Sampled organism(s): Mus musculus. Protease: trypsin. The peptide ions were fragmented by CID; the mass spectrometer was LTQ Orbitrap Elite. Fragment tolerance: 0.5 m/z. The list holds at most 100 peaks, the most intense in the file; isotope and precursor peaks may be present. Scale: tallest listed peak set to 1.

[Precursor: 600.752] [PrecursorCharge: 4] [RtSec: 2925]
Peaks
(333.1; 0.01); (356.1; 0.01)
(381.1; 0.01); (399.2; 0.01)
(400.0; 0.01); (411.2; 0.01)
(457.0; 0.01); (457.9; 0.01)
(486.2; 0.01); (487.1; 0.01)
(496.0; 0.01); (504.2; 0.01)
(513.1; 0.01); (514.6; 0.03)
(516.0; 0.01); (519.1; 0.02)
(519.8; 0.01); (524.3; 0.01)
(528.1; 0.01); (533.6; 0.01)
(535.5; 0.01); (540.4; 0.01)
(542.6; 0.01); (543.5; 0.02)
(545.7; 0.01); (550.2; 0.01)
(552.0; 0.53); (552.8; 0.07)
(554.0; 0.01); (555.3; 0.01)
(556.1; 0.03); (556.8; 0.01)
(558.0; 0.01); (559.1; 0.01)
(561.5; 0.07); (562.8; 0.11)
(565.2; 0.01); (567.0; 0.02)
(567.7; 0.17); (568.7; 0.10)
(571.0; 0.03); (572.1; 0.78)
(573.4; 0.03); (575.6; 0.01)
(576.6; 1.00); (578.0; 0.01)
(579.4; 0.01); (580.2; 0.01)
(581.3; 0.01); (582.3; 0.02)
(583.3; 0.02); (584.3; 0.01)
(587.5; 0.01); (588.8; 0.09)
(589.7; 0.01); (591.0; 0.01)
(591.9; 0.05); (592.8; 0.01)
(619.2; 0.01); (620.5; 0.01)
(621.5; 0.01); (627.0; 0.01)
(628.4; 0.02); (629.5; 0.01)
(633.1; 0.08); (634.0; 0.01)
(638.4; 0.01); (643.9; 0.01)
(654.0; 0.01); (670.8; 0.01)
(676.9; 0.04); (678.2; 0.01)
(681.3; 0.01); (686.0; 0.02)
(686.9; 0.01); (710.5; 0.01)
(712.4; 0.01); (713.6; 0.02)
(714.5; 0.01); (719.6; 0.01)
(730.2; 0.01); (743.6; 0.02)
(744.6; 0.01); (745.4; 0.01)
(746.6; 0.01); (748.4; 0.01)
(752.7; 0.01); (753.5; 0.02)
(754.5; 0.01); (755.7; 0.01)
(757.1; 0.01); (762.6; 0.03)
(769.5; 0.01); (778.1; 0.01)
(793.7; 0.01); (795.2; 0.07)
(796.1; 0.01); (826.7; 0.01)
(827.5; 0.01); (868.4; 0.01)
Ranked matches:
1) QDEMDES[Phospho]DDDLDDKPSPIKK, probability 90%
2) QDEMDESDDDLDDKPS[Phospho]PIKK, probability 10%
The fragments leave the site open.
Modified residues: phosphorylation on S7; Molecular formula: C94H151N24O45PS; Calculated mass: 2398.9723 Da; Explained intensity: 65%; Bonds covered: 5 of 19; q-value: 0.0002; Protein match: Arf-GAP with SH3 domain, ANK repeat and PH domain-containing protein 1 (Asap1, Q9QWY8); Taxon: Mus musculus; Order not fixed by the main ion series: Q1-M4, D5-E6, S7-D9, L11-P15, S16-K20
Peak assignments for the first candidate:
- y14 3+, 552.0
- y10-NH3 2+, 562.8
- y10 2+, 571.0
- y5, 572.1
- precursor-H3PO4 4+, 576.6
- y15-H2O 3+, 588.8
- y11 2+, 628.4
- y16 3+, 633.1
- b13-H3PO4 2+, 753.5